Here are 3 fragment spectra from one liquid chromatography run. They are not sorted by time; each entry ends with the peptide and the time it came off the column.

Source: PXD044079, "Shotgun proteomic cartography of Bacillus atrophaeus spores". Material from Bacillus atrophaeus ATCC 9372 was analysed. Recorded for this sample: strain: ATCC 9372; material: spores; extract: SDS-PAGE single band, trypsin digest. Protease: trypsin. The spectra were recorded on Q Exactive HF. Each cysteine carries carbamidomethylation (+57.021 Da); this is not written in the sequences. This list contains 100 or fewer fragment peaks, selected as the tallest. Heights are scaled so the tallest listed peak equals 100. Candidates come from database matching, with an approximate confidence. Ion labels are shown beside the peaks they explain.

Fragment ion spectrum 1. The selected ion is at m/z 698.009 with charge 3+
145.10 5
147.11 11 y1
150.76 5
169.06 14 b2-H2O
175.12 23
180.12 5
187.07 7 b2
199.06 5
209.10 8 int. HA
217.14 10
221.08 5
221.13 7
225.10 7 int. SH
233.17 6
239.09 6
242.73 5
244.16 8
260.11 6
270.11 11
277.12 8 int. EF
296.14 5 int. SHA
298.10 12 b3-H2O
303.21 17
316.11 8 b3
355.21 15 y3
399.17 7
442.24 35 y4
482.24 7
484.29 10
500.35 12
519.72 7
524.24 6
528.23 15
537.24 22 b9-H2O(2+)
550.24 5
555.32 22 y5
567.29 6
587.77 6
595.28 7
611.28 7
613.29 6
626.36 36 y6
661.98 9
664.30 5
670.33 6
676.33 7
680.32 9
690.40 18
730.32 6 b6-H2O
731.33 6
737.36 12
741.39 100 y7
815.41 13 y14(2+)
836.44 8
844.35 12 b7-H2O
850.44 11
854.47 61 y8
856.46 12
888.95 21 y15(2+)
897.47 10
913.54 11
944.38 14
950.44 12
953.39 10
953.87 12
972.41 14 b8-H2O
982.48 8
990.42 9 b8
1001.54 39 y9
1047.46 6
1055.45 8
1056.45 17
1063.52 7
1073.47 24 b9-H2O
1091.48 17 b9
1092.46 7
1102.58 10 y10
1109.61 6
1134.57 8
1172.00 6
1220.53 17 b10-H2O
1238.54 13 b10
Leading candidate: EGEFERNQTFLDAISHAK (0.99)
Recorded at 84.2 min

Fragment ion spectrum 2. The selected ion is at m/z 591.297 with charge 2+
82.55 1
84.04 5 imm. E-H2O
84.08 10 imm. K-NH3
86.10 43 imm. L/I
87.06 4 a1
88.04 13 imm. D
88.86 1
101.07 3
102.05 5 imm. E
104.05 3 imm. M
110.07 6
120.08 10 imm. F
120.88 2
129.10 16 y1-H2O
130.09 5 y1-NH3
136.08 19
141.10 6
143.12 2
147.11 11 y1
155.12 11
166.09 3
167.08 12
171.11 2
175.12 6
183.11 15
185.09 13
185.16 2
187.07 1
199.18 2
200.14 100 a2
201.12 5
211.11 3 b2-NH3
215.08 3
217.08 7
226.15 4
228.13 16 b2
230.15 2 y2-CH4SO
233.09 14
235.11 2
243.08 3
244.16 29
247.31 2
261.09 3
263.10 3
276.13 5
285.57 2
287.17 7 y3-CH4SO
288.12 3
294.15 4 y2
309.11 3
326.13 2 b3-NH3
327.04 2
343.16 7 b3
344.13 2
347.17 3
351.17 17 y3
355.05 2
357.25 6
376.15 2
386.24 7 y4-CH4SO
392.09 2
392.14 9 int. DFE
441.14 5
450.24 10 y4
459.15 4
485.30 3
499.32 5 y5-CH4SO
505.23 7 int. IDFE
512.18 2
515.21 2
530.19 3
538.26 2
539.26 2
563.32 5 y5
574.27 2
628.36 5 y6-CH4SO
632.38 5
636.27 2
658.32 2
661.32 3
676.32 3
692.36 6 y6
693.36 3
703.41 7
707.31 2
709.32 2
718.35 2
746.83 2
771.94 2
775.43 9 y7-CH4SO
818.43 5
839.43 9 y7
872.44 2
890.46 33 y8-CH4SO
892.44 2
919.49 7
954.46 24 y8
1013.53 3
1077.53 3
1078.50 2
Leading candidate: NIDFEIVGM(+15.99)K (0.99)
Looks chimeric with: EMTDAFQLPK, charge 2, m/z 590.29; its peaks: 244.16 = y2, 261.09 = b2, 357.25 = y3, 485.30 = y4, 632.38 = y5, 703.41 = y6, 919.49 = y8
Recorded at 88.3 min

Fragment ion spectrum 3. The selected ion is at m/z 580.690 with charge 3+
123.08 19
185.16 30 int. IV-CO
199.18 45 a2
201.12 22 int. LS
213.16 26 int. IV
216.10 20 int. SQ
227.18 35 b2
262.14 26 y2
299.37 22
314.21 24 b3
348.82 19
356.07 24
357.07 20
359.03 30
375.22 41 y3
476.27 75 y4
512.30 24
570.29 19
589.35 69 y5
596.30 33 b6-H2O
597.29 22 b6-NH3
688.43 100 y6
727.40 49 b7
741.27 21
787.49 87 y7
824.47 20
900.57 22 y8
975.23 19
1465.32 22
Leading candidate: LLSQDGILIVVITLDK (0.99)
Recorded at 122.0 min